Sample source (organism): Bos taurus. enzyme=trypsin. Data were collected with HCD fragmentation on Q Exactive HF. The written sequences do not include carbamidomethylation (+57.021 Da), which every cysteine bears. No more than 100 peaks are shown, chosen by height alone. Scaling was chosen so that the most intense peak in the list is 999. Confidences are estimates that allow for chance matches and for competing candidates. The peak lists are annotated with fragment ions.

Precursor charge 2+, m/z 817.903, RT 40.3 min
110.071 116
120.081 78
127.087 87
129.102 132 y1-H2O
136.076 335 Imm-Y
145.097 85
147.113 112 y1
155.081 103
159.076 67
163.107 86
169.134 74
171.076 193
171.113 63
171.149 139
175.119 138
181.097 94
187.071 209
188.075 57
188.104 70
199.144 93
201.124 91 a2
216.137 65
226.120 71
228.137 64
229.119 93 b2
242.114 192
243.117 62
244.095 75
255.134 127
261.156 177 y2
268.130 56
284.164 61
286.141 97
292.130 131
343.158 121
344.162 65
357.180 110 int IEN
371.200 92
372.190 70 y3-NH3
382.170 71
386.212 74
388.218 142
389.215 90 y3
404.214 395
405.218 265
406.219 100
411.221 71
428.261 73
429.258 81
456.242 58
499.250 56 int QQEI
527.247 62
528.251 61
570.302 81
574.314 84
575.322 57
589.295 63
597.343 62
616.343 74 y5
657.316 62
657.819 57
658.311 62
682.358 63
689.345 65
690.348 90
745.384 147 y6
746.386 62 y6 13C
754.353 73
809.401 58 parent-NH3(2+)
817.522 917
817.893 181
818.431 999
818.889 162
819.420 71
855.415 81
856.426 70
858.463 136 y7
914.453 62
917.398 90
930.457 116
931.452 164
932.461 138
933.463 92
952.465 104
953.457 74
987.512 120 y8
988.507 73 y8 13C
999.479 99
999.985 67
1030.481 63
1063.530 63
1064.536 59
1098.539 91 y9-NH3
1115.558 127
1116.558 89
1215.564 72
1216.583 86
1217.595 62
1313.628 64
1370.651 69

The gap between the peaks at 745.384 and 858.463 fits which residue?
The match is leucine or isoleucine (L/I): gap 113.079, residue mass 113.084.

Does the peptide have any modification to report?
No reportable modification.

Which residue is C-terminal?
Lysine, symbol K.

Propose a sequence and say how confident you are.
#1 LDYQQEIENLQNK [very strong]